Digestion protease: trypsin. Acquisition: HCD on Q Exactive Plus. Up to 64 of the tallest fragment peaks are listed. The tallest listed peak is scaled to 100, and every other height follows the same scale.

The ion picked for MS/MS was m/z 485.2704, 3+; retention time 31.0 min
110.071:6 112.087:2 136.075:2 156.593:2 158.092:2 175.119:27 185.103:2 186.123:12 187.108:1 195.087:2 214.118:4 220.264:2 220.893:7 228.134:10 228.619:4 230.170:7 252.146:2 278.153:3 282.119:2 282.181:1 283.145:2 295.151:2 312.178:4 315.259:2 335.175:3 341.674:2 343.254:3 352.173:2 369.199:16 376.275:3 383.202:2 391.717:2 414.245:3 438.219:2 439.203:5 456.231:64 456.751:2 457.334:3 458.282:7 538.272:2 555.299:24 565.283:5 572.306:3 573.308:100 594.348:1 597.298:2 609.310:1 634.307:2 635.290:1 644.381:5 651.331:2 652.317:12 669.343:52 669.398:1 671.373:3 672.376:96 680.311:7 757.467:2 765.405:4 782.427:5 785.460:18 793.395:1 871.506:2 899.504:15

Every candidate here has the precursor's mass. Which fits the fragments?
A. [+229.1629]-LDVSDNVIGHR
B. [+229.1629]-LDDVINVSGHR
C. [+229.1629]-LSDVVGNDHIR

B; [+229.1629]-LDDVINVSGHR.

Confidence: very high
Fragment assignments: y1 = 175.119, y2 = 312.178, y2(2+) = 156.593, y3 = 369.199, y3(2+) = 185.103, y4 = 456.231, y4(2+) = 228.619, y5 = 555.299, y5(2+) = 278.153, y6 = 669.343, y6(2+) = 335.175, y7 = 782.427, y7(2+) = 391.717, b1 = 343.254, b2 = 458.282, b3 = 573.308, b4 = 672.376, b5 = 785.460, b6 = 899.504, y1-17 = 158.092, y2-17 = 295.151, y3-17 = 352.173, y4-18 = 438.219, y4-17 = 439.203, y5-17 = 538.272, y6-18 = 651.331, y6-17 = 652.317, y7-17 = 765.405, y7-17(2+) = 383.202, a1 = 315.259, a4 = 644.381, a5 = 757.467, a6 = 871.506, internal NV-28 = 186.123, internal VS = 187.108, internal GH = 195.087, internal NV = 214.118, internal IN = 228.134, internal SGH = 282.119, imm. H = 110.071, imm. R-17 = 112.087, intact tag = 230.170